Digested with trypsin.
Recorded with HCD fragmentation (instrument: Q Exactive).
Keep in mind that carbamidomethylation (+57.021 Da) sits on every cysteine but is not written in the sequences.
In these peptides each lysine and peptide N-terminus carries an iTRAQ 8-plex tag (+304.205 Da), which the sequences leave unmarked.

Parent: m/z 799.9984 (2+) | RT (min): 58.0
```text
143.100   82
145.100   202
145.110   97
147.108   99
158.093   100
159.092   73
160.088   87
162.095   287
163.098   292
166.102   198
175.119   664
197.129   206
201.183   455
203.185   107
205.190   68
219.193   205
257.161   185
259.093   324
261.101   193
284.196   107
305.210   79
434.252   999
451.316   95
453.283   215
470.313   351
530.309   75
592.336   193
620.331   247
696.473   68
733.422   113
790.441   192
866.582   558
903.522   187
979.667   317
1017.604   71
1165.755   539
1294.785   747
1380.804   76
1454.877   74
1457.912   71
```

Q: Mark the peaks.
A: 434.252 (b1) | 175.119 (y1) | 866.582 (y8) | 1165.755 (y10) | 470.313 (y4) | 979.667 (y9) | 620.331 (b2) | 453.283 (y4-NH3) | 197.129 (PV internal) | 592.336 (a2) | 790.441 (b4) | 903.522 (b5) | 257.161 (y2-NH3) | 733.422 (b3) | 284.196 (LGL internal) | 158.093 (y1-NH3) | 159.092 (immonium W) | 696.473 (y6)

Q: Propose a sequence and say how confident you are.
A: EWLGLLLPVVR
Confidence: confident

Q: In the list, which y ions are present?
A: y1, y4, y6, y8, y9 and y10.